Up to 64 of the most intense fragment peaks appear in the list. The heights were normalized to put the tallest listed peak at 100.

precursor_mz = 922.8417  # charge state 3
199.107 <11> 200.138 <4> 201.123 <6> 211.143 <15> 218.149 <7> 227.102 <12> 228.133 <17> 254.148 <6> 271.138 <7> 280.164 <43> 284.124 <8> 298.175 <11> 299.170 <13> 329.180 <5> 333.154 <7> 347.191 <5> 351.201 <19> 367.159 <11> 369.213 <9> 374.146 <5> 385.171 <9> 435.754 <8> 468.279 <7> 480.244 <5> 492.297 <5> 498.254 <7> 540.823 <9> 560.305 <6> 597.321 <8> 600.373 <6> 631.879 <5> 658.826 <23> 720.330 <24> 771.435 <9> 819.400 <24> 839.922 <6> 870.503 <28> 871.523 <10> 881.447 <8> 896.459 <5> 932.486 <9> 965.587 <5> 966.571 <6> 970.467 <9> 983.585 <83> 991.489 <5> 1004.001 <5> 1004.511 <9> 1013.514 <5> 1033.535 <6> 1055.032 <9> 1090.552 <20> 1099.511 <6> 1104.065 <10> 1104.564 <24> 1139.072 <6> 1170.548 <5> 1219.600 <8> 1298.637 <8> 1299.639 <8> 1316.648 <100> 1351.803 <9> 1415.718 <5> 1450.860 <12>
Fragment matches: 1316.65 = y12, 983.59 = b10, 280.16 = internal PLS-H2O, 870.50 = b9, 819.40 = y7, 720.33 = y6, 658.83 = y12++, 1090.55 = y10, 211.14 = internal LP, 1450.86 = b15, 227.10 = internal PE, 298.18 = internal PLS, 199.11 = internal PE-CO, 369.21 = internal PLSA, 932.49 = y8, 540.82 = b11++, 1351.80 = b14, 771.44 = b8, 385.17 = internal PEGT, 435.75 = b9++, 1219.60 = y11, 284.12 = internal PEG, 1299.64 = y12-H2O iso1, 1298.64 = y12-H2O, 597.32 = internal PEGTIV, 271.14 = internal VGN, 468.28 = internal PLSAV, 498.25 = internal PEGTI, 218.15 = y2, 966.57 = b10-NH3, 560.31 = y5, 201.12 = y2-NH3, 600.37 = b6, 1033.54 = y9, 965.59 = b10-H2O, 1415.72 = y13, 329.18 = y3-H2O, 631.88 = b13-H2O++, 374.15 = internal VC[Carbamidomethyl]N, 492.30 = b10++, 347.19 = y3, 200.14 = b2
Top candidate: KASLTVGNVLPLSAVPEGTIVC[Carbamidomethyl]NVEAK [0.99]
Molecular formula: C121H208N32O39S | Monoisotopic mass: 2765.4997 Da | Precursor mass error: +1.3 ppm | Intensity explained: 75% | Bond coverage: 17 of 26 | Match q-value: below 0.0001 | Protein match: 60S ribosomal protein L8 (PTTT1_LOCUS7106, A0A8J9X1P9) | Position in protein: 87-113 | Species: Phaeodactylum tricornutum | Observed mass: 2765.503 Da | Order not fixed by the main ion series: K1-A2, S3-V6, G7-N8, L12-A14, N23-V24, A26-K27

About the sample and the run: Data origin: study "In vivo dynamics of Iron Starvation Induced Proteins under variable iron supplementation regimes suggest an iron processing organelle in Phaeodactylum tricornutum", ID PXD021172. Biological source: Phaeodactylum tricornutum. Cells grown in Mf medium, then 3 days iron-deficient ± 1 µM Ga(III)-DFCH; sonication with digitonin, acetone precipitation, trypsin digestion, ZipTip desalting; nanoLC C18 50 cm, 2 h gradient, Q Exactive Plus, HCD Top20 DDA. The sample: material: cells. The protease used was trypsin. The instrument was Q Exactive Plus.